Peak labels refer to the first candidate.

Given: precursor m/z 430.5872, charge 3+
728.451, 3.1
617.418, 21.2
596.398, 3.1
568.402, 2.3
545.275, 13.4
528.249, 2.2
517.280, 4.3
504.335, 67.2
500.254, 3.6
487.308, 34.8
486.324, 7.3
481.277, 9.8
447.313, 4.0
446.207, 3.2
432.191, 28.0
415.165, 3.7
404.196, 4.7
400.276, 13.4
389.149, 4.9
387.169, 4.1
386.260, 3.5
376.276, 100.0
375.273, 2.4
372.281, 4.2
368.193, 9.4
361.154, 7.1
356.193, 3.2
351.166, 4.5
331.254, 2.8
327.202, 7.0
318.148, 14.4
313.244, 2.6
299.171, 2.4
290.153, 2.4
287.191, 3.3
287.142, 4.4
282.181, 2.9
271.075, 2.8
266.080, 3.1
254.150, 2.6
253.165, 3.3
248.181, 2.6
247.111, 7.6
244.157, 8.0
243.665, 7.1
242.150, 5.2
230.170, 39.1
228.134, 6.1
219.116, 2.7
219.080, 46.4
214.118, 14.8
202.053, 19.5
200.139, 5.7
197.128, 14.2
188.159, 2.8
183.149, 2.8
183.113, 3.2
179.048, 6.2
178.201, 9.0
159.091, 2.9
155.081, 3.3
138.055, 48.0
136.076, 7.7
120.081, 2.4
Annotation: 376.28 y1 | 504.34 y2 | 617.42 y3 | 219.08 b2 | 318.15 b3 | 432.19 b4 | 545.28 b5 | 486.32 y2-H2O | 487.31 y2-NH3 | 244.16 y2-NH3(2+) | 728.45 y4-NH3 | 155.08 b2-CH4SO | 254.15 b3-CH4SO | 368.19 b4-CH4SO | 415.17 b4-NH3 | 481.28 b5-CH4SO | 528.25 b5-NH3 | 290.15 a3 | 404.20 a4 | 517.28 a5 | 200.14 internal NL-CO | 214.12 internal VN | 219.12 internal M(ox)V-CO | 228.13 internal NL | 242.15 internal LQ | 247.11 internal M(ox)V | 327.20 internal VNL | 356.19 internal NLQ | 361.15 internal M(ox)VN | 230.17 cleaved tag
Proposed peptide: AM(ox)VNLQIQK(tmt)
Reliability: 99%
Mods: oxidation on M2 and a TMT 6/10/11-plex tag on K9
Precursor mass error: +1.7 ppm
Matched intensity: 70%
Backbone bonds with an ion: 7 of 8
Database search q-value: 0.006
From protein: CDGSH iron-sulfur domain-containing protein 1 (Cisd1, Q91WS0)
Residues: 43-51
Protein's organism: Mus musculus
Residues whose order the peaks leave open: A1-M2

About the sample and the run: The sample was prepared from Mus musculus. The sample: run type: fraction series; material: liver; genotype: Hlcs floxed; time: 24 h fasted; tmt mix: eGFP-injected control and iCre-injected Hlcs liver knockout; fraction: 14. The proteins had been digested by trypsin. Acquisition details: instrument Orbitrap Fusion Lumos, fragmentation HCD.